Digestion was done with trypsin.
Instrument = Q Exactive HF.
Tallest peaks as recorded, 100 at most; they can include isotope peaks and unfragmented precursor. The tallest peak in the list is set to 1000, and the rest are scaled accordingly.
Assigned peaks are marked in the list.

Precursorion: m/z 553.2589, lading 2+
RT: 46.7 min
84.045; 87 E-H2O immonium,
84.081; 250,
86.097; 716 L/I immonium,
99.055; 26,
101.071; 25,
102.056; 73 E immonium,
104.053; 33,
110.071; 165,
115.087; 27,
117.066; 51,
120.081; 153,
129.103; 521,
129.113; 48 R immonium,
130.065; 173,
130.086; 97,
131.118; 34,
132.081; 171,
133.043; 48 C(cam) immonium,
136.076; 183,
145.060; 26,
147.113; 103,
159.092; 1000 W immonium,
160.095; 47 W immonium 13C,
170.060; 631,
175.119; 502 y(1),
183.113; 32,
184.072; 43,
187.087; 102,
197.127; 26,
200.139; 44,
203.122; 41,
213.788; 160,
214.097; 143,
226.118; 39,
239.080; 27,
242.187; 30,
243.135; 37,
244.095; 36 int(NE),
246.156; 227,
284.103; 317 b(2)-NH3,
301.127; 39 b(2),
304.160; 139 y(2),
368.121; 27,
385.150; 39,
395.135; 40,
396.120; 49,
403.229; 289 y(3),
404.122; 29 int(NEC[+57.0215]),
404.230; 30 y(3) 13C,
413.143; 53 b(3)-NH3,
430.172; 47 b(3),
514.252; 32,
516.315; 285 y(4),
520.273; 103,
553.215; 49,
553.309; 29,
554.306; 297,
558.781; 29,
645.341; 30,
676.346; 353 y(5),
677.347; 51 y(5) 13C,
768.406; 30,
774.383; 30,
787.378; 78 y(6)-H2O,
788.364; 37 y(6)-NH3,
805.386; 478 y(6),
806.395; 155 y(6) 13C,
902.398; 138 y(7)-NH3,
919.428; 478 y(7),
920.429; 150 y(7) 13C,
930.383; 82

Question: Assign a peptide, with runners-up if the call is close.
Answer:
1. WNEC[+57.0215]LVER: 0.99

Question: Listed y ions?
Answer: y1, y2, y3, y4, y5, y6 and y7.

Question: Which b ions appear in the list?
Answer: b2 and b3.

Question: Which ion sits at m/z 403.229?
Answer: Ion y(3) is the peak at m/z 403.229: the last 3 residues (VER), charge 1+.